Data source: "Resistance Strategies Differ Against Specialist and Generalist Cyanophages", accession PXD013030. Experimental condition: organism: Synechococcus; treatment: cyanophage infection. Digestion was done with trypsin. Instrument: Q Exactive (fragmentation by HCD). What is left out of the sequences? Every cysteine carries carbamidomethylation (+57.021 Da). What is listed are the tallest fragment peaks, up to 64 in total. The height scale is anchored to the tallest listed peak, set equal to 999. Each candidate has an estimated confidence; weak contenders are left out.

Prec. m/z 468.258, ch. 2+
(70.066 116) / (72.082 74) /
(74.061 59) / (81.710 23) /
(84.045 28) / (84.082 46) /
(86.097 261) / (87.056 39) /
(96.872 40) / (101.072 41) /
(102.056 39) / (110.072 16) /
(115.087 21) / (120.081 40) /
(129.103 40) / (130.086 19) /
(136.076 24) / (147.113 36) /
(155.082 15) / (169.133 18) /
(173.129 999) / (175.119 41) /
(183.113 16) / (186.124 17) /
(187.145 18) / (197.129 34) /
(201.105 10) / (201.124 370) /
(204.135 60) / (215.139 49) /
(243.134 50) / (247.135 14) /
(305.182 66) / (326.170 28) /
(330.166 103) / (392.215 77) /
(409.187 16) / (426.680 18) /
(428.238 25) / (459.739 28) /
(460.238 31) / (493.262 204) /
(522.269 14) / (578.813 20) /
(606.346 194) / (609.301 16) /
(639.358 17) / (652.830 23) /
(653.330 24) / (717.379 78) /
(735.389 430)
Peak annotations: y1 (175.12); y4 (606.35); b2 (243.13); b3 (330.17); a1 (102.06); a2 (215.14); prec-NH3++ (459.74); imm E-H2O (84.05); imm L/I (86.10); imm Q (101.07); imm F (120.08); prec-NH3++ M+1 (460.24)
Best candidate: ELSRQFR
How sure: 0.55